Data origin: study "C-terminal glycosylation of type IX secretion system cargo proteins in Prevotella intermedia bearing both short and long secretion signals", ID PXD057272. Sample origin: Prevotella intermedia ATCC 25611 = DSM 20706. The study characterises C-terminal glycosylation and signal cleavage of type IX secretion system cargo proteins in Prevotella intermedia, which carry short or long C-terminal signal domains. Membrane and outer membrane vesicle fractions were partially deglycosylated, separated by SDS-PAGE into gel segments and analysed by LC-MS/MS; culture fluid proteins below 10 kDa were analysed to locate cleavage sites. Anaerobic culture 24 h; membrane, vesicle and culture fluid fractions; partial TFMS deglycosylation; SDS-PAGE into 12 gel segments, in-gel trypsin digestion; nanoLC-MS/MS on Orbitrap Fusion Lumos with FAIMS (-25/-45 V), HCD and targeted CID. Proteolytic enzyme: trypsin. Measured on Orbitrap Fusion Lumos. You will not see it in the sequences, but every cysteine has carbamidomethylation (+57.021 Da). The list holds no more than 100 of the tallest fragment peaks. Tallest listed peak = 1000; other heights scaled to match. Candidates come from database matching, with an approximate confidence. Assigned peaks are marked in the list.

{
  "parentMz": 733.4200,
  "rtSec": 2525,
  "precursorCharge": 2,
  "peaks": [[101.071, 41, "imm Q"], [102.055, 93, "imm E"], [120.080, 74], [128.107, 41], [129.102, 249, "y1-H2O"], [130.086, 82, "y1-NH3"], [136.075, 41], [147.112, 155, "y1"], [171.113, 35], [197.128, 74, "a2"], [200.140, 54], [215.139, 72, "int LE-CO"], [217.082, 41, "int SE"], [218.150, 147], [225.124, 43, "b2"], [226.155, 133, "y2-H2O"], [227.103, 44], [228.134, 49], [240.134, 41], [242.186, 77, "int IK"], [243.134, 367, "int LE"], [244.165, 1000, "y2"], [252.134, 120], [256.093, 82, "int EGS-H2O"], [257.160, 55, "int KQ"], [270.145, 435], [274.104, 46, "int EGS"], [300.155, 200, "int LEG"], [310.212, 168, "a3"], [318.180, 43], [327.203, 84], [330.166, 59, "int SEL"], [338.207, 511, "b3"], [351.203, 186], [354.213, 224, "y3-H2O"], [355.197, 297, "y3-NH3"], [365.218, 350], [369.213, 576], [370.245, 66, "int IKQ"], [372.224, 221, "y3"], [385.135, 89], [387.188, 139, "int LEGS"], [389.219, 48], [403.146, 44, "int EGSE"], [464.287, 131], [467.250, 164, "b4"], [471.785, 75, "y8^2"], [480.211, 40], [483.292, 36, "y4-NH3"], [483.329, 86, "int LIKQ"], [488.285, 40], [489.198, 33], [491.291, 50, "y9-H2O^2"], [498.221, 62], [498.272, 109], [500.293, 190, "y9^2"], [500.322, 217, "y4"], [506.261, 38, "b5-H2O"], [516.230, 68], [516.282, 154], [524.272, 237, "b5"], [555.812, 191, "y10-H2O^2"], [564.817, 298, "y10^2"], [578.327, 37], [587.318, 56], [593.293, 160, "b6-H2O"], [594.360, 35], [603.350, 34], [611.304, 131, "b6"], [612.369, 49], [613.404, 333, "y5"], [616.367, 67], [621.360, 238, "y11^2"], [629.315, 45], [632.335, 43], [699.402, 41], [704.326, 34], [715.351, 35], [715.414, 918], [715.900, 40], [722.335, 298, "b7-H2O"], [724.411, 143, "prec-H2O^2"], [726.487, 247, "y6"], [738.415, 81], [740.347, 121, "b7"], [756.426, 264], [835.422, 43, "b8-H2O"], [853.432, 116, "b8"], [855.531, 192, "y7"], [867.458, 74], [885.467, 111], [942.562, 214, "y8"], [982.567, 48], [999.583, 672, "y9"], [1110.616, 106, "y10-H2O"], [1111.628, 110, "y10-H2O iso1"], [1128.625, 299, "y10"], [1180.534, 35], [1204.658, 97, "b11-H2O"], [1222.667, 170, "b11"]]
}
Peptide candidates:
* (pyro)-ELLEGSELIKQPK (0.75)